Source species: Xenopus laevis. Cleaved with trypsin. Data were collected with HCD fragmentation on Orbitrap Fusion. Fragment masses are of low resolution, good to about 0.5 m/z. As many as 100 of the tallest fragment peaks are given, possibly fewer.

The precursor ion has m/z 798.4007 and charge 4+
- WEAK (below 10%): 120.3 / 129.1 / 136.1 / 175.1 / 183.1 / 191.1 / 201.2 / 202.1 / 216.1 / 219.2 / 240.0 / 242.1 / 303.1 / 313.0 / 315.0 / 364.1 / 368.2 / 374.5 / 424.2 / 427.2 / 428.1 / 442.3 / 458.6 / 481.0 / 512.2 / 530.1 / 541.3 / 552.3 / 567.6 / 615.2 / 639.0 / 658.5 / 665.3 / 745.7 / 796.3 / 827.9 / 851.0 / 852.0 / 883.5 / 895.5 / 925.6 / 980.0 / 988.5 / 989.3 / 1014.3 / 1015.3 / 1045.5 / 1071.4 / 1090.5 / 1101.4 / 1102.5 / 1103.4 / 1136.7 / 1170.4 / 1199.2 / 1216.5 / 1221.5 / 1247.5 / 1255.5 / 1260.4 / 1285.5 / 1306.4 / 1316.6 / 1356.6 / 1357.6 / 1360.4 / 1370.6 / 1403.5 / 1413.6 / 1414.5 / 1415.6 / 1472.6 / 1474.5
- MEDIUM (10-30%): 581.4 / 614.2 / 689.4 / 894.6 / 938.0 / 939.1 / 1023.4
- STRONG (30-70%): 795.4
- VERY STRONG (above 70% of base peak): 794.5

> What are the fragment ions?
175.1 y1, 191.1 a2, 219.2 b2, 427.2 b4-18, 530.1 y14(3+), 581.4 y10(2+), 665.3 b6-18, 689.4 y12(2+), 794.5 y14(2+), 894.6 y16(2+), 938.0 y17(2+), 980.0 y18-17(2+) or y18-18(2+), 988.5 y18(2+), 1014.3 b9, 1015.3 b9 isotope, 1045.5 y19(2+), 1101.4 b10, 1102.5 b10 isotope, 1316.6 b12

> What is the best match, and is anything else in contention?
FAPEHTIFASNTSSLPITDIANSTTRQDR (confidence 99%)

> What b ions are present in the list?
b2, b9, b10 and b12.

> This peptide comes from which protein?
Hydroxyacyl-coenzyme A dehydrogenase, mitochondrial (hadh.L, Q7T0N8), residues 136 to 164.